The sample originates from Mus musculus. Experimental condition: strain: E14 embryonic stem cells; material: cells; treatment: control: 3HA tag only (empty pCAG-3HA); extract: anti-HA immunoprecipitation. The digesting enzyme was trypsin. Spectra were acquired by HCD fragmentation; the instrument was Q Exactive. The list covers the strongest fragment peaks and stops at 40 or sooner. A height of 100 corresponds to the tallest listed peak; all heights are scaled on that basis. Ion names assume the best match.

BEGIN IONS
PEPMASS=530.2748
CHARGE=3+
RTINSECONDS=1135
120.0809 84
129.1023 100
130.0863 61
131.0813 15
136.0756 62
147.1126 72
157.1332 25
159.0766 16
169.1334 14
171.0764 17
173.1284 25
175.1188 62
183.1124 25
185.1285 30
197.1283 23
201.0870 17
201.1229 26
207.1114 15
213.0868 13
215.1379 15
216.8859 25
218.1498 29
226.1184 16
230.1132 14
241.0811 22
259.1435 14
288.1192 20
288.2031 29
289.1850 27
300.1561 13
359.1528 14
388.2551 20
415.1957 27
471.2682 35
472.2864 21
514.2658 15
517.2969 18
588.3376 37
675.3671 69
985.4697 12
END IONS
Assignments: 129.1023 [y1-H2O], 130.0863 [y1-NH3], 147.1126 [y1], 157.1332 [a2], 185.1285 [b2], 201.1229 [y2-NH3], 218.1498 [y2], 288.1192 [internal SAE], 289.1850 [y3], 300.1561 [internal AEV], 359.1528 [internal ETQ], 388.2551 [y4], 517.2969 [y5], 588.3376 [y6], 675.3671 [y7]
Interpretation: LAETQEEISAEVAAK, 99%
Modified residues: none; Molecular formula: C67H113N17O27; Monoisotopic mass: 1587.7992 Da; Precursor mass error: +2.1 ppm; Share of listed intensity explained: 47%; Cleavages seen: 8 of 14; From protein: Putative RNA-binding protein Luc7-like 2 (Luc7l2, Q7TNC4); Species: Mus musculus; Order not shown by the fragments: L1-A2, E3-I8